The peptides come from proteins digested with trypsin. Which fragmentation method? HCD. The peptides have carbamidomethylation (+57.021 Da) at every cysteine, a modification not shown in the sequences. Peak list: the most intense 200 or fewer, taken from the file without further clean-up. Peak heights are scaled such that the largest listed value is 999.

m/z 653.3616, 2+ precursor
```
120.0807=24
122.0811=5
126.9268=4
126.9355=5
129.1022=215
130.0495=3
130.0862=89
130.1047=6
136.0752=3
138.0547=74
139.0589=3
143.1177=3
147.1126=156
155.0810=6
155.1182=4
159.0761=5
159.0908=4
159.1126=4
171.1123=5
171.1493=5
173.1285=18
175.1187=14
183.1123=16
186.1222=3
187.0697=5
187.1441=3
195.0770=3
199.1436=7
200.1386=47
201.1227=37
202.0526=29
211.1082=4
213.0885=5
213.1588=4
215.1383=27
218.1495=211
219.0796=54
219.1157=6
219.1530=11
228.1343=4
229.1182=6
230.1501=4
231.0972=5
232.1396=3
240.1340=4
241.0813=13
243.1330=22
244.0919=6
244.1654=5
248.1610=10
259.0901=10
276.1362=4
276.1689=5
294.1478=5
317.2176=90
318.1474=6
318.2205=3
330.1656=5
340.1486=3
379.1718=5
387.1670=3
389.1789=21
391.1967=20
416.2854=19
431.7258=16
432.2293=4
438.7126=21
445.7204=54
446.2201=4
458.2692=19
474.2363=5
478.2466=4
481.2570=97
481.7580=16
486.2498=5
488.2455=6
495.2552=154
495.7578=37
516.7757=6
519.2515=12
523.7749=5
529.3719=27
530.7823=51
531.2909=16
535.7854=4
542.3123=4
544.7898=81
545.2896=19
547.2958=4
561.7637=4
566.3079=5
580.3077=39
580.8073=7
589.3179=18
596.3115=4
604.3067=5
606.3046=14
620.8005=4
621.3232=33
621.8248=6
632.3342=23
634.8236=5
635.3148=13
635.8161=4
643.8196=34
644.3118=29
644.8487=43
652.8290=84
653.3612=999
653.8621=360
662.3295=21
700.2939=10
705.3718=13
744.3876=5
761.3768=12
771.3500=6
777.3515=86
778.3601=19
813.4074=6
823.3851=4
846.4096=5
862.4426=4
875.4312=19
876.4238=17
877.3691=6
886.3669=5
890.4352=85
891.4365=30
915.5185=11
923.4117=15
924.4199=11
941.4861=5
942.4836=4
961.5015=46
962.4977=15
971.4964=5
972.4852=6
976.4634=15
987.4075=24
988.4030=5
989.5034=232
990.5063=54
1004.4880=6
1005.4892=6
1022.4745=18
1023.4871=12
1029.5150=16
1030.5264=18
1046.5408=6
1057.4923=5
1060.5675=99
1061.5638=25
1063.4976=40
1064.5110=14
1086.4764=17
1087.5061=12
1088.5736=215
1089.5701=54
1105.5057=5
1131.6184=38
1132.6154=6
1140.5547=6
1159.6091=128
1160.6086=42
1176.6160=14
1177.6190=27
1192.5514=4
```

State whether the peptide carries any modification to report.
Modifications to report: none.

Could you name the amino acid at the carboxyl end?
Lysine, written K.

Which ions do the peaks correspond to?
y1 +K = 147.1126 | y2 +A = 218.1495 | y3 +V = 317.2176 | y4 +V = 416.2854 | y5 +I = 529.3719 | y8 +RDD = 915.5185 | y8++ = 458.2692 | b2 +FK = 276.1689 | b3 +D = 391.1967 | b4 +R = 547.2958 | b5 +D = 662.3295 | b6 +D = 777.3515 | b6++ = 389.1789 | b7 +I = 890.4352 | b7++ = 445.7204 | b8 +V = 989.5034 | b8++ = 495.2552 | b9 +V = 1088.5736 | b9++ = 544.7898 | b10 +A = 1159.6091 | b10++ = 580.3077 | y1-H2O = 129.1022 | y1-NH3 = 130.0862 | y2-H2O = 200.1386 | y2-NH3 = 201.1227 | b5-H2O = 644.3118 | b8-H2O = 971.4964 | b8-NH3 = 972.4852 | b8-H2O++ = 486.2498 | b9-H2O++ = 535.7854 | a7 = 862.4426 | a10 = 1131.6184 | precursor-NH3++ = 644.8487 | precursor++ = 653.3612 | VA-CO internal = 143.1177 | VA internal = 171.1123 | VV-CO internal = 171.1493 | VV internal = 199.1436 | IV internal = 213.1588 | DI internal = 229.1182 | immonium F = 120.0807 | y1-H2O 13C = 130.1047 | y2 13C = 219.1530 | y3 13C = 318.2205 | b7++ 13C = 446.2201 | b8++ 13C = 495.7578 | b9++ 13C = 545.2896 | b10++ 13C = 580.8073 | precursor++ 13C = 653.8621 | b6 13C = 778.3601 | b7 13C = 891.4365 | b8 13C = 990.5063 | b9 13C = 1089.5701 | a10 13C = 1132.6154 | b10 13C = 1160.6086

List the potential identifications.
FKDRDDIVVAK 0.98
Likely co-fragmented peptide: LESTNEIQSER (2+, m/z 653.32): y1 = 175.1187 | b2 = 243.1330 | b3 = 330.1656 | y4 = 519.2515 | y5 = 632.3342 | y6 = 761.3768 | y8 = 976.4634 | y9 = 1063.4976